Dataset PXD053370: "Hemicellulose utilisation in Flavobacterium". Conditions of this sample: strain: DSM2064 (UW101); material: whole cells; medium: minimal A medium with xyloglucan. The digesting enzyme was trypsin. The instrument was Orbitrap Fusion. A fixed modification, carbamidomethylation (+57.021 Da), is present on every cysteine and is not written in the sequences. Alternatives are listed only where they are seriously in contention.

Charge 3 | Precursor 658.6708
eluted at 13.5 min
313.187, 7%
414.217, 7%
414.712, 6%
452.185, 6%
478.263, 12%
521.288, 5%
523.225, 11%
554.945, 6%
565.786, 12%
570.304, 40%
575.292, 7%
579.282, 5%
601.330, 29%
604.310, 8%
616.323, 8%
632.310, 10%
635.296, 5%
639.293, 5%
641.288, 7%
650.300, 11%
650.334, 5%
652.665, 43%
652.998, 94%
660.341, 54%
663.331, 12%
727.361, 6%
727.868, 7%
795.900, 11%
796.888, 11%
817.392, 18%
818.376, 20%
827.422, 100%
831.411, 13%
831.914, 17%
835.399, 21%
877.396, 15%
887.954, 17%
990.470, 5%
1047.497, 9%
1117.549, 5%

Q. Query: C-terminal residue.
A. Arginine, R.

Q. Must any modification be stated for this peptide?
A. No.

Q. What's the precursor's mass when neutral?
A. With 1.00728 as the proton mass, (m/z − 1.00728) × 3 = 1972.991 Da.

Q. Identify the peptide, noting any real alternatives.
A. QAIAHQADPSKPEPEVTR 99%

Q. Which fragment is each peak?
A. 313.187 is b3+, 414.217 is y7++, 452.185 is int. HQAD, 478.263 is y8++, 521.288 is b5+, 565.786 is b11-NH3++, 570.304 is y10++, 601.330 is y5+, 632.310 is b6-NH3+, 652.665 is prec-H2O+++, 652.998 is prec-NH3+++, 663.331 is y12++, 727.361 is y13++, 727.868 is y13++ isotope, 795.900 is y14++, 817.392 is b8-H2O+, 818.376 is b8-NH3+, 827.422 is y7+, 831.411 is y15++, 831.914 is y15++ isotope, 835.399 is b8+, 887.954 is y16++

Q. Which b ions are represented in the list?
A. b3, b5 and b8.

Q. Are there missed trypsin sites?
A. Zero missed sites.